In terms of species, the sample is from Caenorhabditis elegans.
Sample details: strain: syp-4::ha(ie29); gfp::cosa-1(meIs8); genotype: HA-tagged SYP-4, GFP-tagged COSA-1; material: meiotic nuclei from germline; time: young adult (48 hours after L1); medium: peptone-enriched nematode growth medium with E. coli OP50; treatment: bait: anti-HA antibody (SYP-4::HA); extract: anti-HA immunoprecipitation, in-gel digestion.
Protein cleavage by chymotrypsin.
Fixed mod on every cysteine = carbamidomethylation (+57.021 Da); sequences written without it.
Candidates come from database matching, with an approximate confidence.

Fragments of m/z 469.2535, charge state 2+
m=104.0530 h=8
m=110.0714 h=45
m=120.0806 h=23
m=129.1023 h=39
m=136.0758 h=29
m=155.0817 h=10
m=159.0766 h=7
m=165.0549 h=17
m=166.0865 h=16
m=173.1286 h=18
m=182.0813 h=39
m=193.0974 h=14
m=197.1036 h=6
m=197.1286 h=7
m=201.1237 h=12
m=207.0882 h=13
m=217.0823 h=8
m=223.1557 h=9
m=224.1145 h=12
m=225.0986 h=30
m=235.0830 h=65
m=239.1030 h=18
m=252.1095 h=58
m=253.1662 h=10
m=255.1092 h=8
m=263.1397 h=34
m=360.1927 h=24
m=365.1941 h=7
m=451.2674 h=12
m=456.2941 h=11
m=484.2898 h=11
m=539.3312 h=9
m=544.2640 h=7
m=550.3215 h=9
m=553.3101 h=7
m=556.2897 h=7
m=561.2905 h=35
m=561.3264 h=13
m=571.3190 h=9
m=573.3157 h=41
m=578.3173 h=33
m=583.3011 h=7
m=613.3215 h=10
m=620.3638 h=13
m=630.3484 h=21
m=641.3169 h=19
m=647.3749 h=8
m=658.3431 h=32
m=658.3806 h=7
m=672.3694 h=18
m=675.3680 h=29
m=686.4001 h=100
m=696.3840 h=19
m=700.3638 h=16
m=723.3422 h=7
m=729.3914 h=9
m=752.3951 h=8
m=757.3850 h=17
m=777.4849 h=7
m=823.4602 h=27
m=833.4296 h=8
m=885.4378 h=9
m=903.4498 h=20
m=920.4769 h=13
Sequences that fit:
  NHIRGPPF 0.99
Modifications: none
Elemental formula: C43H64N14O10
Theoretical neutral mass: 936.4930 Da
Precursor mass error: -0.6 ppm
Backbone bonds with an ion: 6 of 7
Labelled peaks:
m=104.0530 h=8 (none)
m=110.0714 h=45 (H immonium)
m=120.0806 h=23 (F immonium)
m=129.1023 h=39 (none)
m=136.0758 h=29 (none)
m=155.0817 h=10 (internal GP)
m=159.0766 h=7 (none)
m=165.0549 h=17 (none)
m=166.0865 h=16 (y1)
m=173.1286 h=18 (none)
m=182.0813 h=39 (none)
m=193.0974 h=14 (none)
m=197.1036 h=6 (none)
m=197.1286 h=7 (none)
m=201.1237 h=12 (none)
m=207.0882 h=13 (none)
m=217.0823 h=8 (none)
m=223.1557 h=9 (none)
m=224.1145 h=12 (a2)
m=225.0986 h=30 (none)
m=235.0830 h=65 (b2-NH3)
m=239.1030 h=18 (none)
m=252.1095 h=58 (b2)
m=253.1662 h=10 (none)
m=255.1092 h=8 (none)
m=263.1397 h=34 (y2)
m=360.1927 h=24 (y3)
m=365.1941 h=7 (b3)
m=451.2674 h=12 (none)
m=456.2941 h=11 (none)
m=484.2898 h=11 (none)
m=539.3312 h=9 (none)
m=544.2640 h=7 (none)
m=550.3215 h=9 (a5)
m=553.3101 h=7 (none)
m=556.2897 h=7 (y5-NH3)
m=561.2905 h=35 (b5-NH3)
m=561.3264 h=13 (none)
m=571.3190 h=9 (none)
m=573.3157 h=41 (y5)
m=578.3173 h=33 (b5)
m=583.3011 h=7 (none)
m=613.3215 h=10 (none)
m=620.3638 h=13 (none)
m=630.3484 h=21 (none)
m=641.3169 h=19 (none)
m=647.3749 h=8 (a6)
m=658.3431 h=32 (b6-NH3)
m=658.3806 h=7 (none)
m=672.3694 h=18 (none)
m=675.3680 h=29 (b6)
m=686.4001 h=100 (y6)
m=696.3840 h=19 (none)
m=700.3638 h=16 (none)
m=723.3422 h=7 (none)
m=729.3914 h=9 (none)
m=752.3951 h=8 (none)
m=757.3850 h=17 (none)
m=777.4849 h=7 (none)
m=823.4602 h=27 (y7)
m=833.4296 h=8 (none)
m=885.4378 h=9 (none)
m=903.4498 h=20 (none)
m=920.4769 h=13 (none)